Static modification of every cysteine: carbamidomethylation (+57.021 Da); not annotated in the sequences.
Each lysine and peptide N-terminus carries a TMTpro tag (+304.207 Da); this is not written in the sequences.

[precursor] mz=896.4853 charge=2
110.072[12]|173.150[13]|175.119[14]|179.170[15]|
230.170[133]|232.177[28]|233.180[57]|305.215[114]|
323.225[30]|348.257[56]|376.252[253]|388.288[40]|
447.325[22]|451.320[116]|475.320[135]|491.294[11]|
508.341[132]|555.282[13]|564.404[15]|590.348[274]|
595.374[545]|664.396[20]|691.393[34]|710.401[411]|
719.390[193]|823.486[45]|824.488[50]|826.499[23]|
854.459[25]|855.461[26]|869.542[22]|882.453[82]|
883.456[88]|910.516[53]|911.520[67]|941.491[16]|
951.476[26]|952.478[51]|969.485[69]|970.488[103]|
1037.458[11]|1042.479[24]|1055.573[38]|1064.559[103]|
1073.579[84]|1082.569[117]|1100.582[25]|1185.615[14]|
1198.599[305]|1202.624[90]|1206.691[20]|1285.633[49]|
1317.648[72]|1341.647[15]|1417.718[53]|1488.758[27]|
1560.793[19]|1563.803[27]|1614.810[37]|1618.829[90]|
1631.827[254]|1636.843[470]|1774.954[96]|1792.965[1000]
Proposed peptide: AVDEYSLN[+0.9840]SGK
ID confidence: 99%
Alternative assignments: none
Molecular formula: C66[13C]14H128N14[15N]4O27 | Calculated monoisotopic mass: 1790.9547 Da | Intensity explained: 50% | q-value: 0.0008 | Taxon: Python bivittatus | Residues whose order the peaks leave open: none
Ions assigned:
305.215: whole tag
348.257: a1
376.252: b1
447.325: a2
451.320: y1
475.320: b2
508.341: y2
590.348: b3
595.374: y3
691.393: a4
710.401: y4
719.390: b4
823.486: y5
854.459: a5
855.461: a5 isotope
882.453: b5
883.456: b5 isotope
910.516: y6
941.491: a6
951.476: b6-H2O
969.485: b6
1055.573: y7-H2O
1064.559: b7-H2O
1073.579: y7
1082.569: b7
1202.624: y8
1317.648: y9
1341.647: b10

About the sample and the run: Organism: Python bivittatus. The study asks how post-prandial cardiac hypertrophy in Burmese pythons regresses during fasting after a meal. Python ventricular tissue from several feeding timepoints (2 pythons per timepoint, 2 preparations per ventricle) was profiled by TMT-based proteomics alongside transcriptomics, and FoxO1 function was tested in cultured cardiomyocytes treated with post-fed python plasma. Recorded for this sample: material: heart ventricle tissue; mixed: pooled feeding timepoints (TMT multiplex). Digestion protease: trypsin. Tandem mass spectra were obtained on Q Exactive HF-X. Fragments with a clear isotope pattern were recalculated as singly charged ions.